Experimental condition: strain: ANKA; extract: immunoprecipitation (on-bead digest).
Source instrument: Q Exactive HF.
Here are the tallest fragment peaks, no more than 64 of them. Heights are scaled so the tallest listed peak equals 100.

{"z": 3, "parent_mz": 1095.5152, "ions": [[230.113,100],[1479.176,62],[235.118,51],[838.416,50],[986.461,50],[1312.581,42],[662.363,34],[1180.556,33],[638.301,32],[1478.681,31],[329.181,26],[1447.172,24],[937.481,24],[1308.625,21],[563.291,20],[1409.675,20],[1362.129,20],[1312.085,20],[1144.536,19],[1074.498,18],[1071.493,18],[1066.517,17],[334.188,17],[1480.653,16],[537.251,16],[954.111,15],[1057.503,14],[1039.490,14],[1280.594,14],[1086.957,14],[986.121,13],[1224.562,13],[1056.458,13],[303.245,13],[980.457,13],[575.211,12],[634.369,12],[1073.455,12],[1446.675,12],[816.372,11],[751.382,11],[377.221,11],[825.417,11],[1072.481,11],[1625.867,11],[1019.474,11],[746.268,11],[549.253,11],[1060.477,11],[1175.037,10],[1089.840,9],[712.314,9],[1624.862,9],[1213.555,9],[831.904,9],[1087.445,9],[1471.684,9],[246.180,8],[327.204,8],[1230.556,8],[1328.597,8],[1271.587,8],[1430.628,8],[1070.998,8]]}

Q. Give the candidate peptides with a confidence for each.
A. TQVPHVYTMSPTKEEM(+15.99)TQNEVSITC(+57.02)MVK, almost certain

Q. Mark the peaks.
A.
m/z 230.113: b(2)
m/z 235.118: internal PH
m/z 246.180: y(2)
m/z 327.204: internal PTK
m/z 329.181: b(3)
m/z 334.188: internal VPH
m/z 377.221: y(3)
m/z 537.251: y(4)
m/z 563.291: b(5)
m/z 634.369: a(6)
m/z 638.301: y(5)
m/z 662.363: b(6)
m/z 751.382: y(6)
m/z 825.417: b(7)
m/z 838.416: y(7)
m/z 937.481: y(8)
m/z 986.121: y(25)^3
m/z 1039.490: b(9)-H2O
m/z 1057.503: b(9)
m/z 1066.517: y(9)
m/z 1070.998: y(18)^2
m/z 1071.493: y(18)^2 13C
m/z 1089.840: precursor-NH3^3
m/z 1144.536: b(10)
m/z 1180.556: y(10)
m/z 1224.562: b(11)-NH3
m/z 1230.556: y(21)^2
m/z 1308.625: y(11)
m/z 1312.085: y(22)^2
m/z 1312.581: y(22)^2 13C
m/z 1409.675: y(12)
m/z 1446.675: y(25)-CH4SO^2
m/z 1447.172: y(25)-CH4SO^2 13C
m/z 1478.681: y(25)^2
m/z 1479.176: y(25)^2 13C